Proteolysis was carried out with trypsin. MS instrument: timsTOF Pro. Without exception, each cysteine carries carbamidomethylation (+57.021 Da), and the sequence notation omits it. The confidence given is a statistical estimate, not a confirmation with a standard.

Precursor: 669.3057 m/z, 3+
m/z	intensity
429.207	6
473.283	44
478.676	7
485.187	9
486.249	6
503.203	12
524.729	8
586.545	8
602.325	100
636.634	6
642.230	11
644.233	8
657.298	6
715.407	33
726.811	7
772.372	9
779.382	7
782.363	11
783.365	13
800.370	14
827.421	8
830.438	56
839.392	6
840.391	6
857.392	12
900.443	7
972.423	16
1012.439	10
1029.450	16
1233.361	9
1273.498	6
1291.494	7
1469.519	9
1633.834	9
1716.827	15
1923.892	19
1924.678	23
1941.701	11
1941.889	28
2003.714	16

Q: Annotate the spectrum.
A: 473.283 -> y4, 602.325 -> y5, 715.407 -> y6, 830.438 -> y7, 1716.827 -> y16, 503.203 -> b4, 800.370 -> b7, 857.392 -> b8, 429.207 -> b8 2+, 972.423 -> b9, 1029.450 -> b10, 1291.494 -> b12, 485.187 -> b4-H2O, 782.363 -> b7-H2O, 839.392 -> b8-H2O, 1273.498 -> b12-H2O, 772.372 -> a7, 840.391 -> b8-H2O M+1

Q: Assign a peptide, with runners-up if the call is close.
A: ECGRPSLGDGM(ox)DLEGLQR (very strong)

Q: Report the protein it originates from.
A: Beta-2-glycoprotein 1 (LOC106564885, A0A1S3L7B6, Salmo salar), residues 24 to 41 (other genes whose proteins hold it: 2).

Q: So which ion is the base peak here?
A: The signal at m/z 602.325 corresponds to y5, namely the last 5 residues (EGLQR), charge 1+.